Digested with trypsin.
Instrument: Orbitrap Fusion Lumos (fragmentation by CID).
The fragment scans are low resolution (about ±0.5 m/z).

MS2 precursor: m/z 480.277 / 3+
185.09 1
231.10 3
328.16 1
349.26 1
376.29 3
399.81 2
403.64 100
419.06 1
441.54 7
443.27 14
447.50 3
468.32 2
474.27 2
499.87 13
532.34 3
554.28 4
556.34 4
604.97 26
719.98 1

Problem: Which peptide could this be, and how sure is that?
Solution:
#1 DDPIISTHLAK[+229.1629], confident

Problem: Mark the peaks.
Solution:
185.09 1 ?
231.10 3 b2
328.16 1 b3
349.26 1 ?
376.29 3 y1
399.81 2 y5^2
403.64 100 y9^3
419.06 1 ?
441.54 7 ?
443.27 14 y6^2
447.50 3 y2
468.32 2 ?
474.27 2 ?
499.87 13 y7^2
532.34 3 b10^2
554.28 4 b5
556.34 4 y8^2
604.97 26 y9^2
719.98 1 ?